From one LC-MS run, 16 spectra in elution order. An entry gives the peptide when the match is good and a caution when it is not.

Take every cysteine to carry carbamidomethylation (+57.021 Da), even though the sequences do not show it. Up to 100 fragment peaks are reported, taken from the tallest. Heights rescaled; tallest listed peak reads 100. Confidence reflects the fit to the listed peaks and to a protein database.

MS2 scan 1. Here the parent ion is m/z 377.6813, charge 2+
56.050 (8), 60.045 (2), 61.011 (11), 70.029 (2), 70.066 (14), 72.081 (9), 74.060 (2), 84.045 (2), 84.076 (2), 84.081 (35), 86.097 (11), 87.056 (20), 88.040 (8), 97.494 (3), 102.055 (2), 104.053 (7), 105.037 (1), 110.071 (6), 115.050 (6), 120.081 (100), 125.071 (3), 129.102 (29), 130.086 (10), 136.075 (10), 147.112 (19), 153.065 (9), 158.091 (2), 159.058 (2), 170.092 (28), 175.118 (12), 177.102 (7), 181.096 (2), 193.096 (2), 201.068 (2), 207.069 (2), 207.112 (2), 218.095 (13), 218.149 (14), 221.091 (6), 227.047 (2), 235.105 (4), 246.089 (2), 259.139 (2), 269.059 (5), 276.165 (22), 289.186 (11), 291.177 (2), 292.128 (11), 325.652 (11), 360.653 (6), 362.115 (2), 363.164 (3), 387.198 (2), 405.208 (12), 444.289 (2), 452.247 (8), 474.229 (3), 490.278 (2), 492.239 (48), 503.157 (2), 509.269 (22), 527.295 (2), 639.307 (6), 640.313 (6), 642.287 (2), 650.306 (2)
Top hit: NMGYAAK
Chance of being right: 99%
Competing matches: none
Marked peaks: 147.112 = y1 +K, 218.149 = y2 +A, 289.186 = y3 +A, 452.247 = y4 +Y, 509.269 = y5 +G, 640.313 = y6 +M, 246.089 = b2 +NM, 129.102 = y1-H2O, 130.086 = y1-NH3, 492.239 = y5-NH3, 87.056 = a1, 218.095 = a2, 292.128 = int(GYA), 363.164 = int(GYAA), 84.081 = immonium K-NH3, 104.053 = immonium M, 136.075 = immonium Y

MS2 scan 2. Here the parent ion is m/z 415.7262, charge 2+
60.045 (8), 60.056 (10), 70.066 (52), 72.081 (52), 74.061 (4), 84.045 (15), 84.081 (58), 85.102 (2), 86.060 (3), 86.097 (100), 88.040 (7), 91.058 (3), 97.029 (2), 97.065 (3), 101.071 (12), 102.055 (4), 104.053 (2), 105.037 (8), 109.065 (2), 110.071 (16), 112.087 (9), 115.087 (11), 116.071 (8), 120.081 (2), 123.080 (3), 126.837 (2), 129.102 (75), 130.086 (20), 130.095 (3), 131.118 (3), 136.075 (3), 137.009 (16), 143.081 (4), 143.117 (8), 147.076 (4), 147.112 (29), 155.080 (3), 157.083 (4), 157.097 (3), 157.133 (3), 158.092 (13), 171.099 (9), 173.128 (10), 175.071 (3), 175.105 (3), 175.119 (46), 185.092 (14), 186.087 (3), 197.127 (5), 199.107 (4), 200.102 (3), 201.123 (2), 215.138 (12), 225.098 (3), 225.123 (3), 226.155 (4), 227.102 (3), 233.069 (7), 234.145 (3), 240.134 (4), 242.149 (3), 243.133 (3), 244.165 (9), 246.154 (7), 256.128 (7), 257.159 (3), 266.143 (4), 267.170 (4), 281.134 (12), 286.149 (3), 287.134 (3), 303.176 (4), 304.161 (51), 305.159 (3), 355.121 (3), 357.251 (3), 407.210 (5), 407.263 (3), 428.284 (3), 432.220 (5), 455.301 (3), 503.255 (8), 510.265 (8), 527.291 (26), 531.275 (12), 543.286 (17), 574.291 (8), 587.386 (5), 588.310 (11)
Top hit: KQAAQER
Chance of being right: 99%
Competing matches: none
Marked peaks: 175.119 = y1 +R, 304.161 = y2 +E, 432.220 = y3 +Q, 503.255 = y4 +A, 574.291 = y5 +A, 257.159 = b2 +KQ, 527.291 = b5 +AAQ, 158.092 = y1-NH3, 286.149 = y2-H2O, 287.134 = y2-NH3, 240.134 = b2-NH3, 510.265 = b5-NH3, 407.210 = precursor-NH3++, 84.045 = immonium E-H2O, 84.081 = immonium K-NH3, 101.071 = immonium Q, 102.055 = immonium E, 112.087 = immonium R-NH3

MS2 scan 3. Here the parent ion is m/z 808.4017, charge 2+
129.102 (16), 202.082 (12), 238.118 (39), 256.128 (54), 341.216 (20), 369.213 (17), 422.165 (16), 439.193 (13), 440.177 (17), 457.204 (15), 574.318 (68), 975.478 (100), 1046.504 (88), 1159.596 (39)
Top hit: SNPSAIAGNETPAASTK
Chance of being right: 90%
Competing matches: none
Marked peaks: 574.318 = y6, 975.478 = y10, 1046.504 = y11 +A, 1159.596 = y12 +I, 202.082 = b2 +SN, 457.204 = b5 +PSA, 129.102 = y1-H2O, 439.193 = b5-H2O, 440.177 = b5-NH3, 238.118 = int(PSA-H2O), 256.128 = int(PSA), 369.213 = int(PSAI)

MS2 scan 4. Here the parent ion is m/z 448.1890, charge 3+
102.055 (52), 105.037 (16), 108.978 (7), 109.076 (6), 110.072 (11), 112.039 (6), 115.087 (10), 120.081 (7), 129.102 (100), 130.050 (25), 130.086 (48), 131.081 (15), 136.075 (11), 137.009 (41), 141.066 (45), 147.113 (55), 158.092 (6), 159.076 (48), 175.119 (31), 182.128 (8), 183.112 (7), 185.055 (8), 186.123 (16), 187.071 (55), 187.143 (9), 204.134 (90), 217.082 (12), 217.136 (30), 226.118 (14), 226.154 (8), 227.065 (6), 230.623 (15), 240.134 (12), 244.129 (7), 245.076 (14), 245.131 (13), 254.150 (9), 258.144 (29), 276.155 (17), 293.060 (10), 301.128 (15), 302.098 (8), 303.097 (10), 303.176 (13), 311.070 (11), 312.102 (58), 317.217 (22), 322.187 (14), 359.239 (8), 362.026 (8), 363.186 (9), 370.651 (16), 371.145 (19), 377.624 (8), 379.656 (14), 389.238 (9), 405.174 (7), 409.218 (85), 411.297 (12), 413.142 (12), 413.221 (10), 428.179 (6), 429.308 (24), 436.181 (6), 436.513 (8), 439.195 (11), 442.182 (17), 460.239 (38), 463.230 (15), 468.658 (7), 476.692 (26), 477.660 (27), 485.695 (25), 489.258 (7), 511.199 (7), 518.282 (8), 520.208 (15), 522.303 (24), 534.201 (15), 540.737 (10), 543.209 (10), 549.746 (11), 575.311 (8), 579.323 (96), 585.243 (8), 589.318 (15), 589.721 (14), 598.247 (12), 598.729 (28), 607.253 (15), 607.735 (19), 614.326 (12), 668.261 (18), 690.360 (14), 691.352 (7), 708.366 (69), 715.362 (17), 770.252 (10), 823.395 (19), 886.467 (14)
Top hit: S[Phospho]DKPDMAEIEK
Chance of being right: 90%
Competing matches: none
Marked peaks: 147.113 = y1 +K, 276.155 = y2 +E, 389.238 = y3 +I, 518.282 = y4 +E, 589.318 = y5 +A, 312.102 = b5++, 377.624 = b6++ +M, 413.142 = b7++ +A, 477.660 = b8++ +E, 534.201 = b9++ +I, 598.729 = b10++ +E, 129.102 = y1-H2O, 130.086 = y1-NH3, 258.144 = y2-H2O, 185.055 = b2-H3PO4, 303.097 = b5-H2O++, 468.658 = b8-H2O++, 549.746 = b10-H3PO4++, 589.721 = b10-H2O++, 442.182 = precursor-H2O+++, 102.055 = immonium E

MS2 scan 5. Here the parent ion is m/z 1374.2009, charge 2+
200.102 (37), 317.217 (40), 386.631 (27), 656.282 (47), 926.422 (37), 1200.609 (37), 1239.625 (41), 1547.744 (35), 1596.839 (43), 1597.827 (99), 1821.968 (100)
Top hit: AQAPAASAEEPKPVEAPAANSDQTVAVK
Chance of being right: 60%
Competing matches: none
Marked peaks: 317.217 = y3 +AVK, 1200.609 = y12, 1596.839 = y16, 1821.968 = y18 +PK, 200.102 = b2 +AQ, 926.422 = b10, 1547.744 = b16

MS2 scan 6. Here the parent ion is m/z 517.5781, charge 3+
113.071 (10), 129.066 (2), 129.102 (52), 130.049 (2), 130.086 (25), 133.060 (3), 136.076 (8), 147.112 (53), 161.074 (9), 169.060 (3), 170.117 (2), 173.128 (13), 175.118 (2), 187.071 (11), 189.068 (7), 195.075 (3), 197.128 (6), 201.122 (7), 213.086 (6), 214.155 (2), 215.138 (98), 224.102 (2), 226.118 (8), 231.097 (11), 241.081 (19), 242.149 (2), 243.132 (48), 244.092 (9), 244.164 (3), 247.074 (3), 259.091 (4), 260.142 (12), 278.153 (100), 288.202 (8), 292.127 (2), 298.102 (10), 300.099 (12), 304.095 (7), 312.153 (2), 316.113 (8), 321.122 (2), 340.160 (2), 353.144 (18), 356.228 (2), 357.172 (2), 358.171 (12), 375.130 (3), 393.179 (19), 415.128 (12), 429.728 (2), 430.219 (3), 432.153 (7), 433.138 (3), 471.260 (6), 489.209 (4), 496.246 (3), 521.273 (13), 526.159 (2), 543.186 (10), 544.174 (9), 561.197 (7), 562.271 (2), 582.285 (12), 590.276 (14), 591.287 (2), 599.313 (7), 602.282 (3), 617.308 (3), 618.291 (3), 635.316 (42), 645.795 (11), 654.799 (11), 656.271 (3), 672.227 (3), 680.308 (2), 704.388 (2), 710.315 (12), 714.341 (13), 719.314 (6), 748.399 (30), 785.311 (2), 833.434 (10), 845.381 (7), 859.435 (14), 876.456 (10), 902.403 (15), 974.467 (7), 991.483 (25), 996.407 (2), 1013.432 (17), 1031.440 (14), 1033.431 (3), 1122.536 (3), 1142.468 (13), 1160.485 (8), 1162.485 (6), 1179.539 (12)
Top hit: IEEGMDQINKDMK
Chance of being right: 99%
Competing matches: none
Marked peaks: 147.112 = y1 +K, 278.153 = y2 +M, 393.179 = y3 +D, 521.273 = y4 +K, 635.316 = y5 +N, 748.399 = y6 +I, 876.456 = y7 +Q, 991.483 = y8 +D, 496.246 = y8++, 1179.539 = y10 +GM, 590.276 = y10++, 654.799 = y11++ +E, 719.314 = y12++ +E, 243.132 = b2 +IE, 129.102 = y1-H2O, 130.086 = y1-NH3, 260.142 = y2-H2O, 617.308 = y5-H2O, 618.291 = y5-NH3, 859.435 = y7-NH3, 429.728 = y7-H2O++, 430.219 = y7-NH3++, 974.467 = y8-NH3, 645.795 = y11-H2O++, 710.315 = y12-H2O++, 785.311 = b7-H2O, 215.138 = a2, 161.074 = int(GM-CO), 169.060 = int(EG-H2O), 187.071 = int(EG), 189.068 = int(GM), 214.155 = int(QI-CO), 231.097 = int(EE-CO), 241.081 = int(EE-H2O), 242.149 = int(QI), 244.092 = int(DQ), 247.074 = int(MD), 259.091 = int(EE), 298.102 = int(EEG-H2O), 304.095 = int(GMD), 316.113 = int(EEG), 356.228 = int(INK), 358.171 = int(NKD), 375.130 = int(MDQ), 432.153 = int(GMDQ), 433.138 = int(EGMD), 489.209 = int(NKDM)

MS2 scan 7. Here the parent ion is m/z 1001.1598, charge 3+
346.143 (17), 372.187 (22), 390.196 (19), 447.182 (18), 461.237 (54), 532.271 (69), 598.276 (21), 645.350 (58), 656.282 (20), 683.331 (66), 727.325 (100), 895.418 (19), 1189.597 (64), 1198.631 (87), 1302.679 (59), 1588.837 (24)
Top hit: TPEAQEAPATQASSTTQLTDTQVLAAENK
Chance of being right: 90%
Competing matches: none
Marked peaks: 390.196 = y3 +ENK, 461.237 = y4 +A, 532.271 = y5 +A, 645.350 = y6 +L, 1189.597 = y11, 1302.679 = y12 +L, 656.282 = b6, 727.325 = b7 +A, 895.418 = b9 +PA, 372.187 = y3-H2O

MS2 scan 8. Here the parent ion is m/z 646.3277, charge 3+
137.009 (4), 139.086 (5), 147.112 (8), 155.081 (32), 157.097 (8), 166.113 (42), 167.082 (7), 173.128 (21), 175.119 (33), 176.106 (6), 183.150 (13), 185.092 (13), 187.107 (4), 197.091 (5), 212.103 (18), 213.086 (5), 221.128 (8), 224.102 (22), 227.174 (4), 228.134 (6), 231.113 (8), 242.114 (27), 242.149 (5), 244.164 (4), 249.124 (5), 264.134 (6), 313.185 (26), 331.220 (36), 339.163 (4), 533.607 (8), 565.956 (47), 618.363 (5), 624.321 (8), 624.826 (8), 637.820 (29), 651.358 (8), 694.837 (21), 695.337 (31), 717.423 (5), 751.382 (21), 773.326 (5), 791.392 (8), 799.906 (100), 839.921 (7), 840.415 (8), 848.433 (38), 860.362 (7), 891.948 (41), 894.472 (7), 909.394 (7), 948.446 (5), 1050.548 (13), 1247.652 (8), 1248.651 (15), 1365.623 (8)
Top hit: GPSPPLNGNILSCSPDRR
Chance of being right: 90%
Competing matches: none
Marked peaks: 175.119 = y1 +R, 331.220 = y2 +R, 166.113 = y2++, 637.820 = y11++, 694.837 = y12++ +N, 751.382 = y13++ +L, 799.906 = y14++ +P, 848.433 = y15++ +P, 565.956 = y15+++, 891.948 = y16++ +S, 155.081 = b2 +GP, 242.114 = b3 +S, 339.163 = b4 +P, 860.362 = y7-NH3, 791.392 = y14-NH3++, 839.921 = y15-NH3++, 224.102 = b3-H2O, 157.097 = int(PS-CO), 167.082 = int(PS-H2O), 185.092 = int(PS), 213.086 = int(PD), 227.174 = int(IL), 228.134 = int(LN), 695.337 = y12++ iso1

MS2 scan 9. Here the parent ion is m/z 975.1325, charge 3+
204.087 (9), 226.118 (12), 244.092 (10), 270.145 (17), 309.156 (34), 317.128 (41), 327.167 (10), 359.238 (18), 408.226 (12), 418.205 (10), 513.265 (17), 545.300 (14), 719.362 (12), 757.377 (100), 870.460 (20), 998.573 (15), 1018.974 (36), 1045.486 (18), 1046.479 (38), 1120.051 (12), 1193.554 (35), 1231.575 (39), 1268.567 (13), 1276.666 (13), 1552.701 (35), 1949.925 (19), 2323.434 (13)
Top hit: LSSSSPGATVSPSSSDAEYDKLPDADLAR
Chance of being right: 90%
Competing matches: none
Marked peaks: 359.238 = y3 +LAR, 545.300 = y5 +AD, 757.377 = y7 +PD, 870.460 = y8 +L, 998.573 = y9 +K, 1276.666 = y11 +YD, 1949.925 = y18, 1018.974 = y19++ +S, 1231.575 = y24++, 270.145 = b3-H2O, 226.118 = int(PGA), 327.167 = int(PGAT), 513.265 = int(PGATVS)

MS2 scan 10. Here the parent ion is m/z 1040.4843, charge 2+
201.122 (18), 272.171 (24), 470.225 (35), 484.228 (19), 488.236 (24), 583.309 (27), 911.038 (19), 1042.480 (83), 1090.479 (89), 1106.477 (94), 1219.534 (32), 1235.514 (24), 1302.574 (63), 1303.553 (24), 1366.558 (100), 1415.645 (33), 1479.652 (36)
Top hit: TVSEALLMEPTDDGTTM[Oxidation]PR
Chance of being right: 75%
Competing matches: TVSEALLM[Oxidation]EPTDDGTTMPR (prob. 15%)
The doubt is over which residue is modified.
Marked peaks, taking the likeliest candidate: 272.171 = y2 +PR, 1106.477 = y10, 1235.514 = y11 +E, 1366.558 = y12 +M, 1479.652 = y13 +L, 201.122 = b2 +TV, 488.236 = b5 +SEA, 1042.480 = y10-CH4SO, 1415.645 = y13-CH4SO, 470.225 = b5-H2O, 583.309 = b6-H2O

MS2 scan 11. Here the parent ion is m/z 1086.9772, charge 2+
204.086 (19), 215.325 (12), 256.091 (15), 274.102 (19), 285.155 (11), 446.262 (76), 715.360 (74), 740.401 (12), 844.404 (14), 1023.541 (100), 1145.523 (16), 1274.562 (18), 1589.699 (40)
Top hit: DSAYFSDLETEAEPTSGPEK
Chance of being right: 90%
Competing matches: none
Marked peaks: 715.360 = y7, 844.404 = y8 +E, 1145.523 = y11 +TEA, 1274.562 = y12 +E, 1589.699 = y15 +SDL, 274.102 = b3 +DSA, 256.091 = b3-H2O

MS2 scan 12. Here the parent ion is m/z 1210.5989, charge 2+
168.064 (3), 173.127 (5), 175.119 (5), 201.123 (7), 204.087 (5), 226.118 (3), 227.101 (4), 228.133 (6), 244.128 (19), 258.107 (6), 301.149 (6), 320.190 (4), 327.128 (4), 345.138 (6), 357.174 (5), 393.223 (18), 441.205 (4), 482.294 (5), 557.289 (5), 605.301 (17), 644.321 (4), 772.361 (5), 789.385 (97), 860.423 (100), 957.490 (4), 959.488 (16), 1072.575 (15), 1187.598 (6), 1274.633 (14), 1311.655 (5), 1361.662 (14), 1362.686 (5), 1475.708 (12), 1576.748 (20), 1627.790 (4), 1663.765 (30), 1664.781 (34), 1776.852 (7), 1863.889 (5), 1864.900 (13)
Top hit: SLVQESLSTNSSDLVAPSPDAFR
Chance of being right: 99%
Competing matches: none
Marked peaks: 175.119 = y1 +R, 393.223 = y3 +AF, 605.301 = y5 +PD, 789.385 = y7 +PS, 860.423 = y8 +A, 959.488 = y9 +V, 1072.575 = y10 +L, 1187.598 = y11 +D, 1274.633 = y12 +S, 1361.662 = y13 +S, 1475.708 = y14 +N, 1576.748 = y15 +T, 1663.765 = y16 +S, 1776.852 = y17 +L, 1863.889 = y18 +S, 201.123 = b2 +SL, 557.289 = b5 +VQE, 644.321 = b6 +S, 772.361 = y7-NH3, 173.127 = a2, 228.133 = int(VQ), 258.107 = int(QE), 327.128 = int(QES-H2O), 345.138 = int(QES), 357.174 = int(VQE), 1664.781 = y16 iso1

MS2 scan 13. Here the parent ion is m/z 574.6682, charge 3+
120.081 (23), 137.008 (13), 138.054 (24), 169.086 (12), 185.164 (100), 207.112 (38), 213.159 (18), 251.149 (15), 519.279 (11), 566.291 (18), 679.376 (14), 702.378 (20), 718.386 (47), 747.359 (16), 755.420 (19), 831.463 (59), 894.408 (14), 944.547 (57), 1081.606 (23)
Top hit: LVLSDLHLLTQSQVR
Chance of being right: 90%
Competing matches: none
Marked peaks: 718.386 = y6, 831.463 = y7 +L, 944.547 = y8 +L, 1081.606 = y9 +H, 755.420 = y13++, 213.159 = b2 +LV, 185.164 = a2, 251.149 = int(LH)

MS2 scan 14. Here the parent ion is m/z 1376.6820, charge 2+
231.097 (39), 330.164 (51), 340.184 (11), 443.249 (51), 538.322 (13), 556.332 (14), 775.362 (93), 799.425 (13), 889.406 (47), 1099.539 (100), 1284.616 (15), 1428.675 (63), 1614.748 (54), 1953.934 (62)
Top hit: TEVLLDQPEIWGSGQPINPSMESPK
Chance of being right: 90%
Competing matches: none
Marked peaks: 775.362 = y7, 889.406 = y8 +N, 1099.539 = y10 +PI, 1284.616 = y12 +GQ, 1428.675 = y14 +GS, 1614.748 = y15 +W, 1953.934 = y18 +PEI, 231.097 = b2 +TE, 330.164 = b3 +V, 443.249 = b4 +L, 556.332 = b5 +L, 538.322 = b5-H2O, 340.184 = int(PEI)

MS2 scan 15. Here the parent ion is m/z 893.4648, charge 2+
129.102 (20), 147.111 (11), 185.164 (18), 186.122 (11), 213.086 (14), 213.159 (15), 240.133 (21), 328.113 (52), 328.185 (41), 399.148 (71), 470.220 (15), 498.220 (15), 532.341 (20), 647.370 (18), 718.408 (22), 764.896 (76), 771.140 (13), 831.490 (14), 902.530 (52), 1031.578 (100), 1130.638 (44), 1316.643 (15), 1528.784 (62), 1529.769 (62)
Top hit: GTVPDDAVEALADSLGKK
Chance of being right: 99%
Competing matches: none
Marked peaks: 147.111 = y1 +K, 532.341 = y5, 647.370 = y6 +D, 718.408 = y7 +A, 831.490 = y8 +L, 902.530 = y9 +A, 1031.578 = y10 +E, 1130.638 = y11 +V, 1528.784 = y15, 764.896 = y15++, 470.220 = b5, 129.102 = y1-H2O, 240.133 = b3-H2O, 186.122 = int(GK), 213.086 = int(PD), 328.113 = int(PDD), 399.148 = int(PDDA), 498.220 = int(PDDAV)

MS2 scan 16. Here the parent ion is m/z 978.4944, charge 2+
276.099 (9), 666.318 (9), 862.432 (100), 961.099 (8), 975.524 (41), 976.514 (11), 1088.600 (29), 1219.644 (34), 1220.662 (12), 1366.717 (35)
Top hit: LAM[Oxidation]QEFMILPVGAESFR isolated at M+1
Chance of being right: 90%
Competing matches: none
Marked peaks: 666.318 = y6, 862.432 = y8 +PV, 975.524 = y9 +L, 1088.600 = y10 +I, 1219.644 = y11 +M, 1366.717 = y12 +F, 276.099 = int(M[Oxidation]Q)

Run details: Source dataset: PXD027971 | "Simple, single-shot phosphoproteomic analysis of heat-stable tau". The study's record names Macaca mulatta and Rattus norvegicus. Sample conditions: material: dorsolateral prefrontal cortex; time: 19.5 years of age; age group: aged, low tau phosphorylation; extract: heat-stable fraction, total lysate (unenriched). Digestion enzyme: trypsin. Run on Q Exactive.